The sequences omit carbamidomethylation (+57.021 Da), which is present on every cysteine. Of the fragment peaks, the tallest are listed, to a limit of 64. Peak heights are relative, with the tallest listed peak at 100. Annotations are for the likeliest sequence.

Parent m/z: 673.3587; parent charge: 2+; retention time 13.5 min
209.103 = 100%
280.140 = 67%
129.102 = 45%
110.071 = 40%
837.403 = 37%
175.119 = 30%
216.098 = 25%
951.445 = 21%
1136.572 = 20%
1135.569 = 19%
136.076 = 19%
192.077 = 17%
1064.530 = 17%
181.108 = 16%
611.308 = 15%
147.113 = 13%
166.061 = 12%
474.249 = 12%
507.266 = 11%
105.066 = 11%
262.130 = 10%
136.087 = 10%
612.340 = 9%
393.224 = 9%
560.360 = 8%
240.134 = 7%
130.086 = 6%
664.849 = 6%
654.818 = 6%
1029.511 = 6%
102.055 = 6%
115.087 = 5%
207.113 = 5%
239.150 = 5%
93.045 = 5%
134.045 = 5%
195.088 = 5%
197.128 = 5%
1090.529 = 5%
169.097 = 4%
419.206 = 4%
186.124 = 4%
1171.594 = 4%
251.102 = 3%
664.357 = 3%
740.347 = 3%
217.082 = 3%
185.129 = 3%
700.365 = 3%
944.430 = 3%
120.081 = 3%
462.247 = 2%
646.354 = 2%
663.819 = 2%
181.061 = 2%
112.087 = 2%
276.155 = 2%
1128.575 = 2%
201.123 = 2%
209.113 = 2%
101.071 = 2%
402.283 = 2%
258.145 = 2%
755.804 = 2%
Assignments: 175.12 = y1 +R; 402.28 = y3 +VK; 646.35 = y5 +DE; 1090.53 = y9; 700.37 = b6; 944.43 = b8 +DE; 1171.59 = b10 +VK; 239.15 = b2-NH3; 664.36 = precursor-H2O²⁺; 664.85 = precursor-NH3²⁺; 102.06 = imm E; 112.09 = imm R-NH3
What it could be:
1) VRDLTDDEVKR 90%
Monoisotopic mass: 1344.6997 Da
Matched intensity: 10%
Backbone bonds with an ion: 4 of 10
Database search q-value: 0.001
Source protein: Small ribosomal subunit protein uS13 (rpsM, C7GCX8)
Residues: 51-61
Organism: Roseburia intestinalis
Precursor neutral mass: 1344.703 Da
Residues the ladder does not order: V1-R2, D3-D6, D7-E8, V9-K10

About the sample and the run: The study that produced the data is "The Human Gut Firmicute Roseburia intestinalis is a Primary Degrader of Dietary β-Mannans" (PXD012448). Species: Roseburia intestinalis L1-82. Experimental condition: strain: L1-82; genome: PRJNA30005; medium: YCFA with 0.5% glucose; time: mid-exponential phase. Cleavage enzyme: trypsin. Which instrument and fragmentation? Q Exactive and HCD.